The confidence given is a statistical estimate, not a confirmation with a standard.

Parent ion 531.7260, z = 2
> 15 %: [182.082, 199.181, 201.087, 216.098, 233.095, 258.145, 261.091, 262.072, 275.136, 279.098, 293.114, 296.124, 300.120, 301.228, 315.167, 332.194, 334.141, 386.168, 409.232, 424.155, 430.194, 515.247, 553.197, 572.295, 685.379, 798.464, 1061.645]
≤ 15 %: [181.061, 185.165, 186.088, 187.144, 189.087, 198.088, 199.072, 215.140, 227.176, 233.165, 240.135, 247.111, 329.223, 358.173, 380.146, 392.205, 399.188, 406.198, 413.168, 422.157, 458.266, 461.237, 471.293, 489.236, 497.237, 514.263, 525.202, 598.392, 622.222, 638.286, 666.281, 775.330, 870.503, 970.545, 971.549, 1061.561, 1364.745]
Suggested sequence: MEYEITNY (confident)
Molecular formula: C47H67N9O17S; Calculated mass: 1061.4376 Da; Precursor mass error: -0.1 ppm; Share of listed intensity explained: 23%; From protein: Acetyl-CoA carboxylase (ACC1, Q00955); Taxon: Saccharomyces cerevisiae; Neutral mass: 1061.437 Da; Cleavage: one end was not made by the enzyme
What each peak is:
mz,ion
553.197,b4
261.091,b2
182.082,y1
424.155,b3
233.095,a2
279.098,y2-NH3
296.124,y2
525.202,a4
380.146,y3-NH3
422.157,int EYE
406.198,int YEI
666.281,b5
638.286,a5

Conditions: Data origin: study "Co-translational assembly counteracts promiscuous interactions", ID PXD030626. The sample analysed here came from Saccharomyces cerevisiae. Conditions of this sample: material: affinity pull-down eluate. Proteins were subjected to digestion with trypsin. Instrument for these spectra: Orbitrap Fusion Lumos. Charge deconvolution was applied to those fragments whose charge was readable.